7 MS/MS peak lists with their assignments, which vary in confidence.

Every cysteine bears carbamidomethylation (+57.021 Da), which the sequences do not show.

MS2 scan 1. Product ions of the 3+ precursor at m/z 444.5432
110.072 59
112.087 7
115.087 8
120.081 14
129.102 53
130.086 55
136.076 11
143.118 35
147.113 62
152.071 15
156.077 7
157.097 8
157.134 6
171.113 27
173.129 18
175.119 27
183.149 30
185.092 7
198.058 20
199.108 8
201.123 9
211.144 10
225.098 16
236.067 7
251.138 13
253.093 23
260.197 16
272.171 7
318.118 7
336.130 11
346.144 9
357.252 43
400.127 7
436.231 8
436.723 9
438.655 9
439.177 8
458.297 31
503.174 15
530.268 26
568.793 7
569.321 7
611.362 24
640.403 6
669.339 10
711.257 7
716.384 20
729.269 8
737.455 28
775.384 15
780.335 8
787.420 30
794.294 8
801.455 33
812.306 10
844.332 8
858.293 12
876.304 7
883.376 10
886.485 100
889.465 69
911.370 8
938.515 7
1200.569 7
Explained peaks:
147.113 y1 +K
260.197 y2 +I
357.252 y3 +P
801.455 y7
938.515 y8 +H
729.269 b6
876.304 b7 +M(+15.99)
438.655 b7^2
129.102 y1-H2O
130.086 y1-NH3
640.403 y6-CH4SO
737.455 y7-CH4SO
711.257 b6-H2O
812.306 b7-CH4SO
858.293 b7-H2O
911.370 b8-CH4SO
346.144 internal PTM(+15.99)
110.072 H immonium
Likeliest peptide: M(+15.99)MDHPTM(+15.99)VPIK
Assignment confidence: fair
Alternative assignments: MM(+15.99)DHPTM(+15.99)VPIK (speculative)

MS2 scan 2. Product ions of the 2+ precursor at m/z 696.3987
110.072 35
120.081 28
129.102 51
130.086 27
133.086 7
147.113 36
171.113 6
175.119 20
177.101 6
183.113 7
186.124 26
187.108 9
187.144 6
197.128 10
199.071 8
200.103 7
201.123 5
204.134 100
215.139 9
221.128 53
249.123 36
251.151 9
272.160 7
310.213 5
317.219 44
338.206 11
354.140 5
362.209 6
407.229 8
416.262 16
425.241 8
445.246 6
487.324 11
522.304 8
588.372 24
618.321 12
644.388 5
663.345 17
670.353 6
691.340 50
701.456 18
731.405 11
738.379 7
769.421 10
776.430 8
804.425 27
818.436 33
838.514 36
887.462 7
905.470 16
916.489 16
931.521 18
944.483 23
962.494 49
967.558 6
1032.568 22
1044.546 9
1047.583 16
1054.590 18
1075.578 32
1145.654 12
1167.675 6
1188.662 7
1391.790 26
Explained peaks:
147.113 y1 +K
204.134 y2 +G
317.219 y3 +L
487.324 y5 +GI
588.372 y6 +T
701.456 y7 +L
838.514 y8 +H
967.558 y9 +E
1054.590 y10 +S
1167.675 y11 +L
338.206 b3 +(-17.03)-QLL
425.241 b4 +S
691.340 b6 +EH
804.425 b7 +L
905.470 b8 +T
962.494 b9 +G
1075.578 b10 +I
1188.662 b11 +L
129.102 y1-H2O
130.086 y1-NH3
186.124 y2-H2O
187.108 y2-NH3
407.229 b4-H2O
887.462 b8-H2O
944.483 b9-H2O
197.128 a2
310.213 a3
663.345 a6
776.430 a7
1047.583 a10
1391.790 precursor
171.113 internal GI
183.113 internal LS-H2O
187.144 internal LT-CO
201.123 internal LS
215.139 internal LT
251.151 internal HL
272.160 internal LTG
354.140 internal SEH
110.072 H immonium
Likeliest peptide: (-17.03)-QLLSEHLTGILGK
Assignment confidence: firm
Alternative assignments: -
Elemental formula: C63H106N16O19; Monoisotopic mass: 1390.7820 Da; Organism: Spodoptera frugiperda

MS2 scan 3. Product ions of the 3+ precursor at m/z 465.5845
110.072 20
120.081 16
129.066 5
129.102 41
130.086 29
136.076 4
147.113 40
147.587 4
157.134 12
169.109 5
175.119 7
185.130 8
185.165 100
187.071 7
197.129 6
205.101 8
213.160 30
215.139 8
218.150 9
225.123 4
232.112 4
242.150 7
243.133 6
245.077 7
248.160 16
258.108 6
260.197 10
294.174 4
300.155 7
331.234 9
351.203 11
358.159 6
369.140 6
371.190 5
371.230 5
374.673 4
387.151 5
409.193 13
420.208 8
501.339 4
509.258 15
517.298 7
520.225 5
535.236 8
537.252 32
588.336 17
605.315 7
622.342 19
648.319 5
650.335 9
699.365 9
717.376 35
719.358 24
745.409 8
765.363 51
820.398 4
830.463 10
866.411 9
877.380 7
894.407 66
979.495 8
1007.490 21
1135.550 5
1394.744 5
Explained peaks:
147.113 y1 +K
260.197 y2 +L
501.339 y4 +LQ
745.409 y6 +DE
147.587 b2^2 +HR
409.193 b3 +D
205.101 b3^2
537.252 b4 +Q
650.335 b5 +L
765.363 b6 +D
894.407 b7 +E
1007.490 b8 +L
1135.550 b9 +Q
129.102 y1-H2O
130.086 y1-NH3
371.230 y3-NH3
520.225 b4-NH3
374.673 b6-NH3^2
877.380 b7-NH3
509.258 a4
622.342 a5
866.411 a7
979.495 a8
1394.744 precursor
358.159 internal LDE
371.190 internal ELQ
110.072 H immonium
Likeliest peptide: HRDQLDELQLK
Assignment confidence: firm
Alternative assignments: -
Elemental formula: C59H99N19O20; Monoisotopic mass: 1393.7314 Da

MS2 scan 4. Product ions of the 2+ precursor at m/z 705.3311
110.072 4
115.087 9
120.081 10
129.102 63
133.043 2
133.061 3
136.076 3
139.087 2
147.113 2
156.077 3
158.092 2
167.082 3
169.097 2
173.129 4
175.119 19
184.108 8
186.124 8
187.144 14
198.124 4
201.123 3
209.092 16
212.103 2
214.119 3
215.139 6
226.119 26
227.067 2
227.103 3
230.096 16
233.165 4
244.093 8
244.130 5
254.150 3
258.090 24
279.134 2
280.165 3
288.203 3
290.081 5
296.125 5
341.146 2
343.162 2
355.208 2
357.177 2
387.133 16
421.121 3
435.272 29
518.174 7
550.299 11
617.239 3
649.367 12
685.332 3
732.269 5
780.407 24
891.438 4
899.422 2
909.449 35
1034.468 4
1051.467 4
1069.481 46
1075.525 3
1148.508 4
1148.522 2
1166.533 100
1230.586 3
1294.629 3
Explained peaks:
175.119 y1 +R
288.203 y2 +I
435.272 y3 +F
550.299 y4 +D
649.367 y5 +V
780.407 y6 +M
909.449 y7 +E
1069.481 y8 +C
1166.533 y9 +P
1294.629 y10 +K
244.130 b2 +DK
158.092 y1-NH3
891.438 y7-H2O
1051.467 y8-H2O
1148.522 y9-H2O
226.119 b2-H2O
227.103 b2-NH3
230.096 internal PC-CO
258.090 internal PC
290.081 internal CE
387.133 internal PCE
421.121 internal CEM
518.174 internal PCEM
617.239 internal PCEMV
732.269 internal PCEMVD
120.081 F immonium
133.043 C(cam) immonium
Likeliest peptide: DKPCEMVDFIR
Assignment confidence: firm
Alternative assignments: -
Elemental formula: C60H96N16O19S2; Monoisotopic mass: 1408.6479 Da; Organism: Spodoptera frugiperda

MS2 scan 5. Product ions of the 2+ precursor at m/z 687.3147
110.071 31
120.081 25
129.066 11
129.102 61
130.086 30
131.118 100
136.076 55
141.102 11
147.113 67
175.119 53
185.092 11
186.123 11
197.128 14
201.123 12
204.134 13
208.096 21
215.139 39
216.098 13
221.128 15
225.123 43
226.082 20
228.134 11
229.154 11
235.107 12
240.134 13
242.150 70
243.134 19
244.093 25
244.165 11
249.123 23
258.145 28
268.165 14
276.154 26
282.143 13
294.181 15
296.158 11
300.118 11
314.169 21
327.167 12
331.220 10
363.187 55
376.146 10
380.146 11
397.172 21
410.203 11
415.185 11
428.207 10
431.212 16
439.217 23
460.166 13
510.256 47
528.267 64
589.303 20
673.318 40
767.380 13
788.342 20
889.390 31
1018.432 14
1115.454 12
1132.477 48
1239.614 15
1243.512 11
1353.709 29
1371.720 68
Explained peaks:
147.113 y1 +K
276.154 y2 +E
363.187 y3 +S
510.256 y4 +F
673.318 y5 +Y
788.342 y6 +D
889.390 y7 +T
1018.432 y8 +E
1132.477 y9 +N
242.150 b2 +LQ
129.102 y1-H2O
130.086 y1-NH3
258.145 y2-H2O
1115.454 y9-NH3
1243.512 y10-NH3
225.123 b2-NH3
380.146 internal TDY
460.166 internal NETD
120.081 F immonium
136.076 Y immonium
Likeliest peptide: LQNETDYFSEK
Assignment confidence: firm
Alternative assignments: -
Elemental formula: C60H88N14O23; Monoisotopic mass: 1372.6147 Da

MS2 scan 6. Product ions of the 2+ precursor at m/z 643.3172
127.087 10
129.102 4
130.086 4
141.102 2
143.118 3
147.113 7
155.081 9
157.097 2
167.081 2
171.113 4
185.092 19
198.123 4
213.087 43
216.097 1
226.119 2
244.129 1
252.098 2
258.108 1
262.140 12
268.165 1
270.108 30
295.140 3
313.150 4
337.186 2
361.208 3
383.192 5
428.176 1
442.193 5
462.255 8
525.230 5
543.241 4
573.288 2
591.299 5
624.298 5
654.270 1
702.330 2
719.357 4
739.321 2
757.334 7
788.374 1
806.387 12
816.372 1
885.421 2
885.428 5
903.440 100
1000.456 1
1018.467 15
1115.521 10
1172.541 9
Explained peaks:
147.113 y1 +K
262.140 y2 +D
361.208 y3 +V
462.255 y4 +T
591.299 y5 +E
719.357 y6 +Q
806.387 y7 +S
903.440 y8 +P
1018.467 y9 +D
1115.521 y10 +P
1172.541 y11 +G
171.113 b2 +LG
268.165 b3 +P
383.192 b4 +D
129.102 y1-H2O
130.086 y1-NH3
244.129 y2-H2O
573.288 y5-H2O
702.330 y6-NH3
788.374 y7-H2O
885.428 y8-H2O
1000.456 y9-H2O
143.118 a2
127.087 internal GP-CO
155.081 internal GP
157.097 internal PS-CO
167.081 internal PS-H2O
185.092 internal PS
213.087 internal PD
216.097 internal SQ
258.108 internal QE
270.108 internal GPD
295.140 internal PSQ-H2O
313.150 internal PSQ
428.176 internal DPSQ
442.193 internal PSQE
525.230 internal PDPSQ
543.241 internal PSQET
654.270 internal PDPSQE
Likeliest peptide: LGPDPSQETVDK
Assignment confidence: firm
Alternative assignments: -
Elemental formula: C54H88N14O22; Monoisotopic mass: 1284.6198 Da; Organism: Spodoptera frugiperda

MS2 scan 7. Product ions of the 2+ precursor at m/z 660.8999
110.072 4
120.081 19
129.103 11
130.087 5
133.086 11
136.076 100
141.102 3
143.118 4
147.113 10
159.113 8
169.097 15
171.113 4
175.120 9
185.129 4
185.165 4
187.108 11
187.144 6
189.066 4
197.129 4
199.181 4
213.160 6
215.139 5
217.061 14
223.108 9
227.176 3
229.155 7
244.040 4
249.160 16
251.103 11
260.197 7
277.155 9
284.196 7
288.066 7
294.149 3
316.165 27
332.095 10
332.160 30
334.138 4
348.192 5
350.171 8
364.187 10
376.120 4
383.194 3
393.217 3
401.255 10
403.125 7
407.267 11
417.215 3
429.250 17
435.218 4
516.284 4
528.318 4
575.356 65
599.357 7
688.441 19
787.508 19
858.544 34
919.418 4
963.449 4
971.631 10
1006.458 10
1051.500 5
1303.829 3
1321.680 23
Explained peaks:
147.113 y1 +K
260.197 y2 +L
407.267 y3 +F
575.356 y5 +PA
688.441 y6 +L
787.508 y7 +V
858.544 y8 +A
971.631 y9 +L
187.108 b2 +VS
350.171 b3 +Y
129.103 y1-H2O
130.087 y1-NH3
169.097 b2-H2O
332.160 b3-H2O
516.284 b5-H2O
159.113 a2
143.118 internal AV-CO
171.113 internal AV
185.129 internal LA
185.165 internal VL-CO
213.160 internal VL
223.108 internal SY-CO
249.160 internal YL-CO
251.103 internal SY
277.155 internal YL
284.196 internal LAV
316.165 internal PAF
348.192 internal YLA
364.187 internal SYL
429.250 internal LPAF
120.081 F immonium
136.076 Y immonium
Likeliest peptide: VSYLAVLPAFLK
Assignment confidence: firm
Alternative assignments: -
Elemental formula: C66H105N13O15; Monoisotopic mass: 1319.7853 Da

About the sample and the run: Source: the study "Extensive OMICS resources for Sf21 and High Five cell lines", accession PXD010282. The study covers Spodoptera frugiperda and Trichoplusia ni. The peptides come from proteins digested with trypsin. These are deconvoluted peaks, so an ion of higher charge, the precursor included, can appear at its 1+ m/z.